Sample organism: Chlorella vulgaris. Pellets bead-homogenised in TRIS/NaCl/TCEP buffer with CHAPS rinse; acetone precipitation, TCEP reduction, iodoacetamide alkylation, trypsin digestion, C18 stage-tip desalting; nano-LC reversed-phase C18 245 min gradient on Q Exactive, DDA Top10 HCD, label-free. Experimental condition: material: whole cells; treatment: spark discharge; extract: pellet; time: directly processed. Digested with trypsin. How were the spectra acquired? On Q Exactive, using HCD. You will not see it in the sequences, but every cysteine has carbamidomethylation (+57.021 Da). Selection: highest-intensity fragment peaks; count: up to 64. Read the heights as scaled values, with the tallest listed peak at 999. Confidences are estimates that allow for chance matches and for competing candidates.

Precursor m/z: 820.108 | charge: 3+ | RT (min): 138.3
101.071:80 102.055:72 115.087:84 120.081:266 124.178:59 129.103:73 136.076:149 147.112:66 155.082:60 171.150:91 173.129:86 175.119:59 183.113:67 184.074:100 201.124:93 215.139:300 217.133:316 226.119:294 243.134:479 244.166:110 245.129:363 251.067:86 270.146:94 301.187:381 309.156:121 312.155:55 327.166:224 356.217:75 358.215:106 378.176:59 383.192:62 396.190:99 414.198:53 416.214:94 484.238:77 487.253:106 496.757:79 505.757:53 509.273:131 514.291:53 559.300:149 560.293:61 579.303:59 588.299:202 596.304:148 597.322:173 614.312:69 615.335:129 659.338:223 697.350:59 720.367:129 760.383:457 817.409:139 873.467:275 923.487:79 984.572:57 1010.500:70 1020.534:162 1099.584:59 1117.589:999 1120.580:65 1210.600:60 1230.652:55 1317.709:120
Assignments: 147.112: y1 +K, 244.166: y2 +P, 301.187: y3 +G, 416.214: y4 +D, 487.253: y5 +A, 588.299: y6 +T, 659.338: y7 +A, 760.383: y8 +T, 873.467: y9 +I, 1020.534: y10 +F, 1117.589: y11 +P, 559.300: y11^2, 1317.709: y13 +SL, 243.134: b2 +IE, 356.217: b3 +L, 514.291: b5 +SA, 615.335: b6 +T, 129.103: y1-18, 1099.584: y11-18, 597.322: b6-18, 923.487: b9-18, 215.139: a2, 155.082: int(GP), 173.129: int(LS-28), 183.113: int(LS-18), 201.124: int(LS), 217.133: int(PF-28), 226.119: int(PQ), 245.129: int(PF), 270.146: int(ATP), 309.156: int(TPQ-18), 327.166: int(TPQ), 358.215: int(LPF), 414.198: int(PQTS), 614.312: int(PQTSIS), 101.071: imm(Q), 102.055: imm(E), 120.081: imm(F)
Hits:
* IELSATPQTSISLPFITATADGPK - near certain
Mods: none | Organism: Chlorella vulgaris | Neutral mass: 2457.302 Da